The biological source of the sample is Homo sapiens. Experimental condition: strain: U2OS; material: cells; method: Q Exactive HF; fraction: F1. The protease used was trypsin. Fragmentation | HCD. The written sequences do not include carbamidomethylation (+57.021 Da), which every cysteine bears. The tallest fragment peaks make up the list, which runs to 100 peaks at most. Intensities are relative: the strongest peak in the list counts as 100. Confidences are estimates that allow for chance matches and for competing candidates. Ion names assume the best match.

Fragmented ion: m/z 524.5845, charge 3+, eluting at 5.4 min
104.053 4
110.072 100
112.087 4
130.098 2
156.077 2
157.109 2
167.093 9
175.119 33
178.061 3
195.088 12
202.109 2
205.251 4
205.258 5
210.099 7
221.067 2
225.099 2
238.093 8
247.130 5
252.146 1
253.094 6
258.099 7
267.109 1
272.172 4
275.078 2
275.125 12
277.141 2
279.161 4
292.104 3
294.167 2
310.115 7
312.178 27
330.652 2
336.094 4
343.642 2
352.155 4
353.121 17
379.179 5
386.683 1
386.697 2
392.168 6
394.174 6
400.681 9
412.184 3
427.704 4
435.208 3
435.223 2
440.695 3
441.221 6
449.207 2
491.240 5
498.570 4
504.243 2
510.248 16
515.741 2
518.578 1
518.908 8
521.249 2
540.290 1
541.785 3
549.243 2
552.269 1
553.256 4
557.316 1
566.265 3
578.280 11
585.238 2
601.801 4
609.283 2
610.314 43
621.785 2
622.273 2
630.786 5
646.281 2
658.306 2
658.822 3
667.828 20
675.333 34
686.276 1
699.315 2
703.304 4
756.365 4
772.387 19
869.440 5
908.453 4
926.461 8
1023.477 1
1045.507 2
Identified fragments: 175.119 y1 +R, 312.178 y2 +H, 441.221 y3 +E, 578.280 y4 +H, 675.333 y5 +P, 772.387 y6 +P, 386.697 y6(2+), 869.440 y7 +P, 435.223 y7(2+), 926.461 y8 +G, 541.785 y9(2+) +R, 610.314 y10(2+) +H, 667.828 y11(2+) +D, 491.240 y12(3+) +H, 238.093 b2 +(carb)-GH, 353.121 b3 +D, 646.281 b5 +HR, 703.304 b6 +G, 352.155 b6(2+), 400.681 b7(2+) +P, 449.207 b8(2+) +P, 566.265 b10(2+) +PH, 630.786 b11(2+) +E, 699.315 b12(2+) +H, 157.109 y1-H2O, 294.167 y2-H2O, 658.306 y5-NH3, 908.453 y8-H2O, 601.801 y10-NH3(2+), 658.822 y11-H2O(2+), 686.276 b6-NH3, 343.642 b6-NH3(2+), 392.168 b7-NH3(2+), 440.695 b8-NH3(2+), 621.785 b11-H2O(2+), 622.273 b11-NH3(2+), 210.099 a2, 518.578 p-H2O(3+), 518.908 p-NH3(3+), 225.099 internal HD-CO, 253.094 internal HD, 267.109 internal HE, 110.072 immonium H, 112.087 immonium R-NH3
Proposed peptide: (carb)-GHDHRGPPPHEHR
P(correct): 99%
Also possible: nothing close
Modifications: carbamylation on the N-terminus; Bonds covered: 12 of 12; Taxon: Homo sapiens; Observed mass: 1570.732 Da; Residues whose order the peaks leave open: none